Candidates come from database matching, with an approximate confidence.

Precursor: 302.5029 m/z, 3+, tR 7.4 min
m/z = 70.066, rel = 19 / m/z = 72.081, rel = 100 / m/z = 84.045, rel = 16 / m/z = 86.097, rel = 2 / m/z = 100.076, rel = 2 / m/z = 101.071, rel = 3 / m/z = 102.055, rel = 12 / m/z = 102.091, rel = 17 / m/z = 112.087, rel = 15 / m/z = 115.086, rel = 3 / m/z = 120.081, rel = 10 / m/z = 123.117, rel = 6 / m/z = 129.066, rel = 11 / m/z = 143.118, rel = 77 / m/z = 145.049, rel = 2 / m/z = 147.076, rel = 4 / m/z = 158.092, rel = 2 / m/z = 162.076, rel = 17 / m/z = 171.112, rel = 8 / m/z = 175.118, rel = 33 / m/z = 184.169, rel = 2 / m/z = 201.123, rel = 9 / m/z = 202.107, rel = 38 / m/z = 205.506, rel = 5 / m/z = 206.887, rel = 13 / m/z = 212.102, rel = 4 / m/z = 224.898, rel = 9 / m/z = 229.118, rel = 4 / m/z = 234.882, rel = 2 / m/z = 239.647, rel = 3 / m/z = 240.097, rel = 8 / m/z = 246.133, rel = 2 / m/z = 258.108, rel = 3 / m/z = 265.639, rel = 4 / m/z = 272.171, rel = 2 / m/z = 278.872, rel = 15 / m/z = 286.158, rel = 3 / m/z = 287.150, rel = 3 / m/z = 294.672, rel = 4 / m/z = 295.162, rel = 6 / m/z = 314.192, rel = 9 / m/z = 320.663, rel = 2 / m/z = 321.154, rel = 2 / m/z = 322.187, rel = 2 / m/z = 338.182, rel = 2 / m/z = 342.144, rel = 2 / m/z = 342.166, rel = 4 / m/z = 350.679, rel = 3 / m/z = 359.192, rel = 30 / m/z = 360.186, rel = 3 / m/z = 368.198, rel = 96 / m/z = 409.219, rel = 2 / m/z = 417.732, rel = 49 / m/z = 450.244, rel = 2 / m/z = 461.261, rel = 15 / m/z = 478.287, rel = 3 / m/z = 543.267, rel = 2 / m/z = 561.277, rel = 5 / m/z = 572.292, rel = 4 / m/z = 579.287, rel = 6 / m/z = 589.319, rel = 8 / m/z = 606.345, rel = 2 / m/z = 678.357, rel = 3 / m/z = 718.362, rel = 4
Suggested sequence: AVEQFRR, 0.99
Modifications: none; Elemental formula: C39H64N14O11; Theoretical neutral mass: 904.4879 Da; Mass error: -1.1 ppm; Intensity explained: 70%; Cleavages seen: 5 of 6; Protein: Glycogen debranching enzyme (Agl, F8VPN4); Species: Mus musculus; Order taken from the database: F5-R6
Ion assignments:
- 72.08: immonium V
- 84.05: immonium E-H2O
- 101.07: immonium Q
- 102.06: immonium E
- 112.09: immonium R-NH3
- 120.08: immonium F
- 143.12: a2
- 158.09: y1-NH3
- 171.11: b2
- 175.12: y1
- 201.12: int VE-CO
- 229.12: int VE
- 239.65: y3++
- 240.10: int EQ-H2O
- 258.11: int EQ
- 295.16: y4-NH3++
- 314.19: y2-NH3
- 359.19: y5-H2O++
- 368.20: y5++
- 409.22: y6-NH3++
- 417.73: y6++
- 461.26: y3-NH3
- 478.29: y3
- 561.28: int EQFR
- 589.32: y4-NH3
- 606.35: y4
- 718.36: y5-NH3

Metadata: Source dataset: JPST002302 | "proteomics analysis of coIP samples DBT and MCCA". The origin of the sample is Mus musculus. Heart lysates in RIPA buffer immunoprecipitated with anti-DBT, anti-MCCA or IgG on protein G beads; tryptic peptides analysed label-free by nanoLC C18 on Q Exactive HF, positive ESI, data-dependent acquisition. Recorded for this sample: treatment: IgG control pull-down. Proteolysis: trypsin. Fragmentation was carried out by HCD.